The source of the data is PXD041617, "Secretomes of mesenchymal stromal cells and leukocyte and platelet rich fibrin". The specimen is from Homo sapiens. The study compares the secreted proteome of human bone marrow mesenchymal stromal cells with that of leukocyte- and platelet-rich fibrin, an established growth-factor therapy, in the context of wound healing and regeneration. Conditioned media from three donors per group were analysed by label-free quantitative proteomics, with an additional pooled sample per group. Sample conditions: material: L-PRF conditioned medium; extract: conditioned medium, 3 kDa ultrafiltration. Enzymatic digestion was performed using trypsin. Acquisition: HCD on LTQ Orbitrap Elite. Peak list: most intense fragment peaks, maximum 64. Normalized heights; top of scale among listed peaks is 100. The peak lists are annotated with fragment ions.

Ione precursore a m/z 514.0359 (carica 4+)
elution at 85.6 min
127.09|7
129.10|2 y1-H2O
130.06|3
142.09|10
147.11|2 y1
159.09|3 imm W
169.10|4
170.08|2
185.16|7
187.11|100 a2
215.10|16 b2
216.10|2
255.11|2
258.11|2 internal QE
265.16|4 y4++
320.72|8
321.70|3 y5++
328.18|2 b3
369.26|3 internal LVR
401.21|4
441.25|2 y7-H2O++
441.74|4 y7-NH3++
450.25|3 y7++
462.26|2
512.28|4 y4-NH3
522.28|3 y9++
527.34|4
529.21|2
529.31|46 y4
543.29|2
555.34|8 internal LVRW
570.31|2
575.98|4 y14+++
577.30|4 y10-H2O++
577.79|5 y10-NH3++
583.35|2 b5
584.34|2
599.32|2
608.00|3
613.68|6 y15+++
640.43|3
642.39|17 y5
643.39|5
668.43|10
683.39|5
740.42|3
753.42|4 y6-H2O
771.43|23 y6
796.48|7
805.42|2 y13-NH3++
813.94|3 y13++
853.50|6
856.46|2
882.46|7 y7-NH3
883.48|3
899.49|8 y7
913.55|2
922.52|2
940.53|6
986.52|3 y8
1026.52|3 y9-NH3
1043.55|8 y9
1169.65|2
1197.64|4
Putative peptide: DVLVRWLQGSQELPREK
Confidence in the match: very high
PTMs: none; Calculated mass: 2052.1116 Da; Bonds covered: 11 of 16; Measured neutral mass: 2052.114 Da